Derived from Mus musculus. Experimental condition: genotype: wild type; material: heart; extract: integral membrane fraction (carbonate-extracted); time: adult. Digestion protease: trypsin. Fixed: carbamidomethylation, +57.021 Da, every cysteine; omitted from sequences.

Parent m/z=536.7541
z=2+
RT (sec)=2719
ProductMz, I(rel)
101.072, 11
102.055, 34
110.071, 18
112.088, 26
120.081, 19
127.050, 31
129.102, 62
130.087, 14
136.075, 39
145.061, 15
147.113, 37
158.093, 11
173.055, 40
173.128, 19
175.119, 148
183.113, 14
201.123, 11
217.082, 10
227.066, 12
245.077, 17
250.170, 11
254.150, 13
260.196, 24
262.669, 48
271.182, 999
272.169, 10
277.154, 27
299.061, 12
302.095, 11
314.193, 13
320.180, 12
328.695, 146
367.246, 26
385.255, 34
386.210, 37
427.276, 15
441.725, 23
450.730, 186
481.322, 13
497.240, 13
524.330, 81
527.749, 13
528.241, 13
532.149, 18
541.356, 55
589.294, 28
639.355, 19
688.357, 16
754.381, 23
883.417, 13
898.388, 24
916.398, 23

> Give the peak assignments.
| m/z | ion |
|---|---|
| 175.119 | y1 +R |
| 541.356 | y4 +PLR |
| 271.182 | y4 2+ |
| 328.695 | y5 2+ +D |
| 386.210 | y6 2+ +D |
| 450.730 | y7 2+ +E |
| 173.055 | b2 +GD |
| 302.095 | b3 +E |
| 532.149 | b5 +DD |
| 898.388 | b8 +PLR |
| 158.093 | y1-NH3 |
| 314.193 | y2-NH3 |
| 427.276 | y3-NH3 |
| 524.330 | y4-NH3 |
| 262.669 | y4-NH3 2+ |
| 639.355 | y5-NH3 |
| 320.180 | y5-NH3 2+ |
| 754.381 | y6-NH3 |
| 883.417 | y7-NH3 |
| 441.725 | y7-H2O 2+ |
| 145.061 | a2 |
| 527.749 | prec-H2O 2+ |
| 528.241 | prec-NH3 2+ |
| 217.082 | internal DE-CO |
| 227.066 | internal DE-H2O |
| 245.077 | internal DE |
| 367.246 | internal PLR |
| 102.055 | Imm-E |
| 112.088 | Imm-R-NH3 |

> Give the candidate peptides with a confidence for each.
GDEDDPLRR (high, 99%)

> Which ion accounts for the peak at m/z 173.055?
The identity of the m/z 173.055 peak is b2: the first 2 residues (GD), charge 1+.